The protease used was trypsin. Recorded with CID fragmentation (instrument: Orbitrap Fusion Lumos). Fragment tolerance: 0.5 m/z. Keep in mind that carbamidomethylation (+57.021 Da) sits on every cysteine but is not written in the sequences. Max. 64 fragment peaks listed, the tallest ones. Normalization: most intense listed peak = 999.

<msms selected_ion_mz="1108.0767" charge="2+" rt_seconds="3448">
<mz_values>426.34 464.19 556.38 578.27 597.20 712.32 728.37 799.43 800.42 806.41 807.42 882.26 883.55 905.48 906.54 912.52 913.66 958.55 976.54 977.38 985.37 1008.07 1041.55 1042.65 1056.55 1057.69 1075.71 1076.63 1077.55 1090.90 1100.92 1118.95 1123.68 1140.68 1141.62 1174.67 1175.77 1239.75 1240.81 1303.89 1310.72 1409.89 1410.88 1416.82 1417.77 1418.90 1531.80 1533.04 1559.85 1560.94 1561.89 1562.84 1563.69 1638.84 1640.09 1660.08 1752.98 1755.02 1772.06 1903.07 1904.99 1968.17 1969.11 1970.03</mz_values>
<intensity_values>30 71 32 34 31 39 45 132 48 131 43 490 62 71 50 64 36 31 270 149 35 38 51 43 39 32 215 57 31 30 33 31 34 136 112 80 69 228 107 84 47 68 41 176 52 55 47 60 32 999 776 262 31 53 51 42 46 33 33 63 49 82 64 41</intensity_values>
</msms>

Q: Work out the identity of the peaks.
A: 464.19 y4; 806.41 y7 +NDL; 905.48 y8 +V; 976.54 y9 +A; 1075.71 y10 +V; 1174.67 y11 +V; 1303.89 y12 +E; 1416.82 y13 +L; 1531.80 y14 +D; 1903.07 y18; 556.38 b5; 799.43 b8 +GAD; 912.52 b9 +L; 1041.55 b10 +E; 1140.68 b11 +V; 1239.75 b12 +V; 1310.72 b13 +A; 1409.89 b14 +V; 1638.84 b16 +ND; 1968.17 b19 +LTD; 958.55 y9-H2O; 1123.68 b11-NH3; 800.42 b8 iso1; 807.42 y7 iso1; 906.54 y8 iso1; 913.66 b9 iso1; 977.38 y9 iso1; 1042.65 b10 iso1; 1076.63 y10 iso1; 1141.62 b11 iso1; 1175.77 y11 iso1; 1240.81 b12 iso1; 1410.88 b14 iso1; 1417.77 y13 iso1; 1969.11 b19 iso1

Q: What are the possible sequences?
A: ALKDQGADLEVVAVNDLTDTK (99%)

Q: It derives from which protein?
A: Glyceraldehyde-3-phosphate dehydrogenase (H641_06730, U1EWK7), residues 20 to 40.

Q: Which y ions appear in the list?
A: y4, y7, y8, y9, y10, y11, y12, y13, y14 and y18.

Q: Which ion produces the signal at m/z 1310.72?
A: m/z 1310.72: b13, the first 13 residues (ALKDQGADLEVVA), charge 1+.